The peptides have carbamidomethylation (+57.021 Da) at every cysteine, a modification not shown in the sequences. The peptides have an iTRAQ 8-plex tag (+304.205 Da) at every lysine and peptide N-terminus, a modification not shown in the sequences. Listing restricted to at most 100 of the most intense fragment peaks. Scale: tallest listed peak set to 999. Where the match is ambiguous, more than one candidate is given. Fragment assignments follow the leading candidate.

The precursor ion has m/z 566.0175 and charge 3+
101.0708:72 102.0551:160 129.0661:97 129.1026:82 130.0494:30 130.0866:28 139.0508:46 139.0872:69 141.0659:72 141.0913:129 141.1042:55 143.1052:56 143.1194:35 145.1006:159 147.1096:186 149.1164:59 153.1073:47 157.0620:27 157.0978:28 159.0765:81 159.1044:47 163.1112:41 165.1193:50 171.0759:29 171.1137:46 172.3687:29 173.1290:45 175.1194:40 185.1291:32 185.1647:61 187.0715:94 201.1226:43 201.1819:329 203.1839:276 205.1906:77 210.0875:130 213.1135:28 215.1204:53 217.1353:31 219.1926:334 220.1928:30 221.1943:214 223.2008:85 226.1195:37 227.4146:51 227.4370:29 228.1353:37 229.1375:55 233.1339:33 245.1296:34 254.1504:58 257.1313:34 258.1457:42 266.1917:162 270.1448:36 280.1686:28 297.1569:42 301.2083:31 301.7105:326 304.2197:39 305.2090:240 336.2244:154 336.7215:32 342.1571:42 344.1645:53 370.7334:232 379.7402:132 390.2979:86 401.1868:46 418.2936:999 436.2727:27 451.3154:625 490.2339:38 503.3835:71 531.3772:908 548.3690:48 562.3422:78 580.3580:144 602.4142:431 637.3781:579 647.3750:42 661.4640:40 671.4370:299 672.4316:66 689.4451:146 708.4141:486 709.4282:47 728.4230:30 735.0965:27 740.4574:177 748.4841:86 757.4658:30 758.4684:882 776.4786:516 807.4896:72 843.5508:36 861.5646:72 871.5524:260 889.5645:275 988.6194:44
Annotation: y1 = 451.32; y2 = 580.36; y3 = 637.38; y4 = 708.41; y5 = 807.49; b1 = 418.29; b2 = 531.38; b3 = 602.41; b4 = 689.45; b5 = 776.48; b6 = 889.56; b7 = 988.62; y2-H2O = 562.34; b4-H2O = 671.44; b5-H2O = 758.47; b6-H2O = 871.55; a1 = 390.30; a2 = 503.38; a5 = 748.48; a6 = 861.56; internal AG-CO = 101.07; internal AG = 129.07; internal AS-H2O = 141.07; internal AS = 159.08; internal VA = 171.11; internal SL-CO = 173.13; internal IA = 185.13; internal GE = 187.07; internal SL = 201.12; imm(E) = 102.06; intact tag = 305.21
First choice: LIASSLVAGEK (99%)
Modified residues: only the fixed ones; Formula: C62[13C]14H134N18[15N]2O22; Calculated mass: 1695.0392 Da; Precursor error: -5.0 ppm; Explained intensity: 60%; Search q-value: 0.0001; Residues whose order the peaks leave open: none

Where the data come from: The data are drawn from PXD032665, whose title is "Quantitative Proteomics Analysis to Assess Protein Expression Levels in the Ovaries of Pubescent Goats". Taxonomy: Capra hircus. Digestion enzyme: trypsin. Which instrument? Q Exactive HF.